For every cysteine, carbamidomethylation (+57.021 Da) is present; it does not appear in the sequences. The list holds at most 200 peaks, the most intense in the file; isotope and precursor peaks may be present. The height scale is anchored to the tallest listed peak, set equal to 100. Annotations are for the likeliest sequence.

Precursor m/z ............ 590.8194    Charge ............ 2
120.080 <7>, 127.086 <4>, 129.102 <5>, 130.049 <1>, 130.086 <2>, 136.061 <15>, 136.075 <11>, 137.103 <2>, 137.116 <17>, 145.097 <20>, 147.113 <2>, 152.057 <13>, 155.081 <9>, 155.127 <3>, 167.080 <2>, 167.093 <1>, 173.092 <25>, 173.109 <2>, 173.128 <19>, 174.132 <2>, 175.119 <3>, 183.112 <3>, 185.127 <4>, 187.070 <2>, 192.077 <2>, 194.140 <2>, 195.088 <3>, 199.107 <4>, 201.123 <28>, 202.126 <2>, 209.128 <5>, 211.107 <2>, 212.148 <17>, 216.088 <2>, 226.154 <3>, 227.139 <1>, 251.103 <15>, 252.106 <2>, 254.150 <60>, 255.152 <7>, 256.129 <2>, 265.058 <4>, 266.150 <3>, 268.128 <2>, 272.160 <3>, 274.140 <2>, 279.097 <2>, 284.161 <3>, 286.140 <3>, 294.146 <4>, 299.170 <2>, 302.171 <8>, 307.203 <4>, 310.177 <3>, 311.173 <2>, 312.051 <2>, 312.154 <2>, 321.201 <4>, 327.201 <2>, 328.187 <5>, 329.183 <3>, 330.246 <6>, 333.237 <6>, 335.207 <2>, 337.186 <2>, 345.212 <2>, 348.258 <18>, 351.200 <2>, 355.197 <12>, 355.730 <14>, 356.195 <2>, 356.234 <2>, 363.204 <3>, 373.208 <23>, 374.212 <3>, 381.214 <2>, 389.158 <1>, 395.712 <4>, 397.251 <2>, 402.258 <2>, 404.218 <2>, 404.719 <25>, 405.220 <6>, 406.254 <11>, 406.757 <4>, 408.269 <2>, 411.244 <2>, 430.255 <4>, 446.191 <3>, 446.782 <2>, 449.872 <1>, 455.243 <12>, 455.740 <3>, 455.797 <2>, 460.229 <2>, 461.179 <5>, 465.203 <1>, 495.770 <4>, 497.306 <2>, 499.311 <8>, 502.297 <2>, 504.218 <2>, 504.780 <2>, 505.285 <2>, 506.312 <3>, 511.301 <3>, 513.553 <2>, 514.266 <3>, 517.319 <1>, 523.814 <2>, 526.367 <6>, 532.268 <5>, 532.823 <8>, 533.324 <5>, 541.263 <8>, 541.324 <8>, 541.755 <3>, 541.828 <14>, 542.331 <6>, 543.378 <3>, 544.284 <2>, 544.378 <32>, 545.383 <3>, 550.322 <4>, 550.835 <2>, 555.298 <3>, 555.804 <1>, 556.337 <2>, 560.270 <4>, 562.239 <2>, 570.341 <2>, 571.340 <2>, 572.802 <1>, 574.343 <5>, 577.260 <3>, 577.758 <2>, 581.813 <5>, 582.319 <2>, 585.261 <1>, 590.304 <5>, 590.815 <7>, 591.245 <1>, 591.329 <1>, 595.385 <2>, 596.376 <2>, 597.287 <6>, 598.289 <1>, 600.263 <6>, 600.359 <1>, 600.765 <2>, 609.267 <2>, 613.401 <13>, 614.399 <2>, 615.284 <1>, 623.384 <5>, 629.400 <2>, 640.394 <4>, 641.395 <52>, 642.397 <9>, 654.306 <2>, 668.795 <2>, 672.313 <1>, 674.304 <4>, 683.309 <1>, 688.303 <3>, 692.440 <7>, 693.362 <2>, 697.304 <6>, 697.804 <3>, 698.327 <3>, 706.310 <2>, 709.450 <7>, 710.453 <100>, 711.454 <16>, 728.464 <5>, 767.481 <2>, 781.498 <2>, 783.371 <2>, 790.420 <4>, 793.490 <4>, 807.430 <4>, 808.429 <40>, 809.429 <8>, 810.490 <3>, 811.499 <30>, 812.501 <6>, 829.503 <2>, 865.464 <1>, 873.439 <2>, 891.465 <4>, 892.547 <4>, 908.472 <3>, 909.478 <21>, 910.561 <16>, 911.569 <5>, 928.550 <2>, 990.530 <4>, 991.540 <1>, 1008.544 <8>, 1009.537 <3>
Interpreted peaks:
155.127 → y1 +K[Label:13C(6)15N(2)]
212.148 → y2 +G
348.258 → y3 +K[Label:13C(6)15N(2)]
544.378 → y5 +PV
356.195 → y6++ +S[Phospho]
808.429 → y7 +P
404.719 → y7++
909.478 → y8 +T
455.243 → y8++
1008.544 → y9 +V
504.780 → y9++
555.298 → y10++ +T
173.092 → b2 +AT
272.160 → b3 +V
373.208 → b4 +T
137.116 → y1-H2O
194.140 → y2-H2O
330.246 → y3-H2O
613.401 → y6-H3PO4
693.362 → y6-H2O
307.203 → y6-H3PO4++
710.453 → y7-H3PO4
790.420 → y7-H2O
355.730 → y7-H3PO4++
395.712 → y7-H2O++
811.499 → y8-H3PO4
891.465 → y8-H2O
406.254 → y8-H3PO4++
910.561 → y9-H3PO4
990.530 → y9-H2O
495.770 → y9-H2O++
506.312 → y10-H3PO4++
155.081 → b2-H2O
254.150 → b3-H2O
355.197 → b4-H2O
145.097 → a2
345.212 → a4
541.828 → parent-H3PO4++
581.813 → parent-H2O++
590.815 → parent++
173.128 → int. TV-CO
183.112 → int. TV-H2O
199.107 → int. TP
201.123 → int. TV
265.058 → int. PS[Phospho]
284.161 → int. TVT-H2O
302.171 → int. TVT
333.237 → int. PVK[Label:13C(6)15N(2)]
461.179 → int. PS[Phospho]PV
597.287 → int. PS[Phospho]PVK[Label:13C(6)15N(2)]
654.306 → int. PS[Phospho]PVK[Label:13C(6)15N(2)]G
174.132 → int. TV-CO 13C
202.126 → int. TV 13C
255.152 → b3-H2O 13C
356.234 → y7-H3PO4++ 13C
374.212 → b4 13C
405.220 → y7++ 13C
406.757 → y8-H3PO4++ 13C
455.740 → y8++ 13C
505.285 → y9++ 13C
542.331 → parent-H3PO4++ 13C
545.383 → y5 13C
555.804 → y10++ 13C
582.319 → parent-H2O++ 13C
598.289 → int. PS[Phospho]PVK[Label:13C(6)15N(2)] 13C
614.399 → y6-H3PO4 13C
711.454 → y7-H3PO4 13C
809.429 → y7 13C
812.501 → y8-H3PO4 13C
911.569 → y9-H3PO4 13C
991.540 → y9-H2O 13C
1009.537 → y9 13C
Hits:
1. ATVTPS[Phospho]PVK[Label:13C(6)15N(2)]GK[Label:13C(6)15N(2)]	high
Modified residues: phosphorylation on S6, a heavy SILAC label on K9 and a heavy SILAC label on K11
Molecular formula: C36[13C]12H86N9[15N]4O18P
Calculated mass: 1179.6235 Da
Mass error: +0.6 ppm
Explained intensity: 63%
Backbone bonds with an ion: 9 of 10
From protein: Nuclear ubiquitous casein and cyclin-dependent kinase substrate 1 (NUCKS1, Q9H1E3)
Observed mass: 1179.624 Da

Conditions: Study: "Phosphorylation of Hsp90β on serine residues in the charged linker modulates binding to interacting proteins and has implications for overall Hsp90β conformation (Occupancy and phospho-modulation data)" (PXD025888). The material is from Homo sapiens. For these measurements the instrument was Orbitrap Fusion.